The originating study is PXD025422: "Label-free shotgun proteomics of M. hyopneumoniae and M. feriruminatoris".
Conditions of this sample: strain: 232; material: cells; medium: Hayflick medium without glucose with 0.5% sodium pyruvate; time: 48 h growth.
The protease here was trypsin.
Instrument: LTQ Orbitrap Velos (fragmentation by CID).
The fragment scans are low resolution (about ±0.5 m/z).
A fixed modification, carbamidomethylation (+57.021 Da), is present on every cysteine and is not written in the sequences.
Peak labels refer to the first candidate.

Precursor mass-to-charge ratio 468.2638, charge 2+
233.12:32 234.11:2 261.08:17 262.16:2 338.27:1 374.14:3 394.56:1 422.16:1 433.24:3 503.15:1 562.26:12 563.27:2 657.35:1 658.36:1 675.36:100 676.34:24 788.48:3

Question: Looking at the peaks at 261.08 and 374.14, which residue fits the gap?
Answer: Taking the difference yields 113.06, in agreement with leucine or isoleucine (L/I), residue mass 113.08.

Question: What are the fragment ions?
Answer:
233.12,a2
261.08,b2
374.14,b3
433.24,y4
562.26,y5
563.27,y5 isotope
657.35,y6-H2O
675.36,y6
676.34,y6 isotope
788.48,y7

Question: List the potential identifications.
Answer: FILENTAK
How sure: firm, 99%
Alternatives: -